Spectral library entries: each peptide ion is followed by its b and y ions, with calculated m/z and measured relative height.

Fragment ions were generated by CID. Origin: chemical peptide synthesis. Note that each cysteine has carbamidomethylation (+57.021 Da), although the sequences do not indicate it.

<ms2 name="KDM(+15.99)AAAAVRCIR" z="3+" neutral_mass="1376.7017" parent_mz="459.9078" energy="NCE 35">
<mz_values>175.119 244.129 288.203 352.205 387.694 423.242 448.234 494.279 533.239 545.760 567.797 602.302 604.335 625.311 675.313</mz_values>
<intensity_values>83 33 17 17 17 67 549 200 17 17 633 50 83 999 33</intensity_values>
<assignment>"y1" "b2" "y2" "y5++" "b8++" "y7++" "y3" "y9++" "b5" "b10++" "y10++" "b11++" "y4" "y11++" "b7"</assignment>
</ms2>

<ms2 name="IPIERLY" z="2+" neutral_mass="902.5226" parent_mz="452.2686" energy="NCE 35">
<mz_values>182.081 211.144 295.165 305.190 347.200 361.732 395.727 609.372 693.393 722.456 790.446</mz_values>
<intensity_values>210 50 30 20 160 110 999 60 180 260 90</intensity_values>
<assignment>"y1" "b2" "y2" "b5++" "y5++" "b6++" "y6++" "b5" "y5" "b6" "y6"</assignment>
</ms2>

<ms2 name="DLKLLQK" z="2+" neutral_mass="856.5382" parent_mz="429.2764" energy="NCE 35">
<mz_values>147.113 229.118 275.171 315.221 356.224 357.213 371.763 388.255 470.297 501.340 583.381 629.434 711.440</mz_values>
<intensity_values>60 60 40 170 20 20 999 100 70 280 70 270 90</intensity_values>
<assignment>"y1" "b2" "y2" "y5++" "b6++" "b3" "y6++" "y3" "b4" "y4" "b5" "y5" "b6"</assignment>
</ms2>

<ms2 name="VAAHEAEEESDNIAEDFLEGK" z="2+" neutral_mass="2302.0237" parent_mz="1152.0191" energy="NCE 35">
<mz_values>333.177 379.209 446.261 508.251 527.228 568.285 579.289 584.741 593.329 641.763 669.315 698.305 708.356 733.823 733.836 798.357 837.374 855.858 862.878 898.397 908.436 929.392 962.918 966.416 985.934 1021.520 1031.448 1050.456 1053.448 1066.966 1078.966 1102.485 1135.563 1168.475 1250.590 1282.518 1337.622 1395.602 1466.665 1595.682 1710.709 1724.750 1795.787 1857.777 1924.829 1970.861</mz_values>
<intensity_values>40 70 110 320 20 10 250 30 430 30 30 30 729 20 20 20 809 70 40 30 999 50 30 719 120 190 719 120 170 260 60 170 799 410 290 260 809 869 879 829 430 310 569 160 190 250</intensity_values>
<assignment>"y3" "b4" "y4" "b5" "b10++" "y10++" "b6" "b11++" "y5" "b12++" "y12++" "b13++" "y6" "b14++" "y13++" "y14++" "b8" "b16++" "y15++" "y16++" "y8" "b17++" "y17++" "b9" "b18++" "y9" "y18++" "b19++" "b10" "y19++" "b20++" "y20++" "y10" "b11" "y11" "b12" "y12" "b13" "y13" "b15" "b16" "y15" "y16" "b17" "y17" "b18"</assignment>
</ms2>

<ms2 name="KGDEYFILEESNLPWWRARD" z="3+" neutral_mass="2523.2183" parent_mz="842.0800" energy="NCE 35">
<mz_values>301.151 430.193 493.751 548.271 550.293 593.257 607.315 612.793 650.831 713.330 715.352 740.325 769.872 779.873 818.399 836.416 853.409 892.958 966.493 986.495 1048.023 1082.529 1095.536 1112.545 1170.058 1198.569 1224.578 1425.653</mz_values>
<intensity_values>20 10 50 20 30 30 20 10 120 10 210 40 40 130 10 20 30 230 450 20 390 20 30 330 220 999 30 10</intensity_values>
<assignment>"b3" "b4" "y7++" "b9++" "y8++" "b5" "y9++" "b10++" "y10++" "b12++" "y11++" "b6" "b13++" "y12++" "b14++" "y13++" "b7" "y14++" "b8" "y7" "y16++" "b17++" "b9" "y17++" "y18++" "y19++" "b10" "b12"</assignment>
</ms2>

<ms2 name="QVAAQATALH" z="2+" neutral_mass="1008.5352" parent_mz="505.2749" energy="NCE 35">
<mz_values>156.077 228.134 269.161 299.171 320.674 340.198 356.193 370.208 391.711 441.246 498.267 512.283 569.304 640.341 670.352 711.378 741.389 782.416 854.473 881.484</mz_values>
<intensity_values>140 200 110 70 130 519 170 120 400 679 40 999 40 839 40 290 10 869 60 10</intensity_values>
<assignment>"y1" "b2" "y2" "b3" "y6++" "y3" "y7++" "b4" "y8++" "y4" "b5" "y5" "b6" "y6" "b7" "y7" "b8" "y8" "b9" "y9"</assignment>
</ms2>